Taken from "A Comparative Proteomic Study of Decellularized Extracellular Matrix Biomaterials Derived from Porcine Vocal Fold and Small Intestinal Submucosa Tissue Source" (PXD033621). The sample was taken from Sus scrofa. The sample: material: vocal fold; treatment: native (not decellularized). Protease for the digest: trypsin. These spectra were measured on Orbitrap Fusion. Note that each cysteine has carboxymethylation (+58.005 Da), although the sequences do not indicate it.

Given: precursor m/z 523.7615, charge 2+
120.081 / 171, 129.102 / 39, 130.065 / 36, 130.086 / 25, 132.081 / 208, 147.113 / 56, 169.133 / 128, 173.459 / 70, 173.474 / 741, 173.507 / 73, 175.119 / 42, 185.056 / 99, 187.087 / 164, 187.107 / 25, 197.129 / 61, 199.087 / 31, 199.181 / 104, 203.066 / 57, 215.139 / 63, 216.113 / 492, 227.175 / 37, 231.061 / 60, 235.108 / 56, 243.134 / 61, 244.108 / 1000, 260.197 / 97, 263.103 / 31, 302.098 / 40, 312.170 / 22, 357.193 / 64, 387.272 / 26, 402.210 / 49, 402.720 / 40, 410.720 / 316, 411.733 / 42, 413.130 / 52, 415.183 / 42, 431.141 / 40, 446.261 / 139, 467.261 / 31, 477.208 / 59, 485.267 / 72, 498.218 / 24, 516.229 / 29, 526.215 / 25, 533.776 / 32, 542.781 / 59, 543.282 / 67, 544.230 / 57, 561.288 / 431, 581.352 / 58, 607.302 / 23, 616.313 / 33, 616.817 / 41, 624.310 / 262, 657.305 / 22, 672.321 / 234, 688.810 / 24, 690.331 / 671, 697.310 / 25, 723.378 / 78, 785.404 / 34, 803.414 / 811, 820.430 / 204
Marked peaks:
m/z 129.102: y(1)-H2O
m/z 130.086: y(1)-NH3
m/z 147.113: y(1)
m/z 215.139: IE-CO internal
m/z 216.113: a(2)
m/z 243.134: IE internal
m/z 244.108: b(2)
m/z 260.197: y(2)
m/z 302.098: EN(deam)G internal
m/z 357.193: b(3)
m/z 402.210: y(7)^2+
m/z 415.183: IEN(deam)G internal
m/z 431.141: EN(deam)GE internal
m/z 446.261: y(4)
m/z 543.282: y(5)-H2O
m/z 561.288: y(5)
m/z 672.321: y(6)-H2O
m/z 690.331: y(6)
m/z 785.404: y(7)-H2O
m/z 803.414: y(7)
Match: GWIEN(deam)GEIK, 99%
Chemical formula: C47H71N11O16 | Theoretical neutral mass: 1045.5080 Da | Error: +0.4 ppm | Share of listed intensity explained: 54% | Backbone bonds with an ion: 6 of 8 | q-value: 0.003 | Observed mass: 1045.508 Da | Stretches of unproven order: G1-W2, G6-E7